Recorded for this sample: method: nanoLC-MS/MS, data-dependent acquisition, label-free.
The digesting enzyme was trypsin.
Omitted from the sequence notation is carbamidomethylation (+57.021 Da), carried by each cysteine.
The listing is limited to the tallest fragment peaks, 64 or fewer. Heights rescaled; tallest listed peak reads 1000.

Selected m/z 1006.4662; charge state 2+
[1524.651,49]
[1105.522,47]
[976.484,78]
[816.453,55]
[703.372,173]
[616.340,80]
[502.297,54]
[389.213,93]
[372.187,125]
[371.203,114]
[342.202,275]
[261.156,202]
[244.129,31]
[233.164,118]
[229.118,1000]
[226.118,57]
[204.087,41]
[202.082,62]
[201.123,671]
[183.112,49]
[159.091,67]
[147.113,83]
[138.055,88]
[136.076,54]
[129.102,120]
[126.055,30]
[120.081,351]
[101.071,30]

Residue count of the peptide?
17 residues in total.

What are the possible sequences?
1. DLLFSDDTECLSNLQNK [99%]

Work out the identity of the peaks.
101.071 Imm-Q, 120.081 Imm-F, 129.102 y1-H2O+, 147.113 y1+, 201.123 a2+, 202.082 SN internal, 229.118 b2+, 244.129 y2-NH3+, 261.156 y2+, 342.202 b3+, 371.203 y3-H2O+, 372.187 y3-NH3+, 389.213 y3+, 502.297 y4+, 616.340 y5+, 703.372 y6+, 816.453 y7+, 976.484 y8+, 1105.522 y9+

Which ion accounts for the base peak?
The ion observed at m/z 229.118 is b2+. It represents the first 2 residues (DL), charge 1+.

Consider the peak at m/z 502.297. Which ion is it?
m/z 502.297: y4+, the last 4 residues (LQNK), charge 1+.